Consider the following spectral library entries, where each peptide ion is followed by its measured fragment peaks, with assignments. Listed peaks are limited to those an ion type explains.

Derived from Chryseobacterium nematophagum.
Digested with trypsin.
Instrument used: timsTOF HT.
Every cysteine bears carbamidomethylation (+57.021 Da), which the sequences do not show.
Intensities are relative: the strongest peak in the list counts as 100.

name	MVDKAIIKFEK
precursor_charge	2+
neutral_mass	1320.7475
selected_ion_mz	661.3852
(1321.761, 100) "parent"
(1091.649, 18) "y9"
(848.525, 16) "y7"
(664.405, 9) "y5"
(545.275, 9) "b5"
(777.491, 8) "y6"
(658.362, 8) "b6"
(551.319, 7) "y4"
(1190.715, 6) "y10"
(1175.651, 6) "b10"
(423.223, 5) "y3"
(346.146, 4) "b3"
(976.620, 3) "y8"
(771.447, 2) "b7"
(527.270, 2) "b5-H2O"
(1046.610, 2) "b9"
(315.168, 2) "internal DKA"
(488.811, 2) "y8++"
(899.540, 1) "b8"
(1147.652, 1) "a10"
(244.128, 1) "internal DK"
END
Reliability: 0.99

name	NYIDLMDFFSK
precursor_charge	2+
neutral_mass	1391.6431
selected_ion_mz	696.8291
(1002.463, 100) "y8"
(1115.546, 73) "y9"
(774.351, 42) "y6"
(887.441, 32) "y7"
(250.120, 20) "a2"
(528.277, 18) "y4"
(643.312, 12) "y5"
(391.197, 12) "b3"
(984.442, 9) "y8-H2O"
(278.112, 7) "b2"
(381.213, 7) "y3"
(756.340, 6) "y6-H2O"
(1279.614, 5) "y10 isotope"
(1278.619, 5) "y10"
(602.283, 4) "b5-NH3"
(1012.454, 4) "b8"
(865.379, 3) "b7"
(229.121, 3) "internal ID"
(374.176, 3) "b3-NH3"
END
Reliability: 0.99

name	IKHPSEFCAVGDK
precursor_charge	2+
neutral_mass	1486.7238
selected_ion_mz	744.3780
(1487.734, 100) "parent"
(1246.556, 34) "y11"
(1109.496, 21) "y10"
(1228.549, 9) "y11-H2O"
(379.249, 6) "b3"
(1374.647, 5) "y12"
(361.234, 4) "b3-H2O"
(687.824, 3) "y12++"
(1012.443, 3) "y9"
(735.370, 2) "parent-H2O++"
(1341.637, 2) "b12"
(649.296, 2) "y6"
(555.254, 2) "y10++"
(319.157, 2) "y3"
(614.767, 1) "y11-H2O++"
(1169.584, 1) "b10"
END
Reliability: 0.99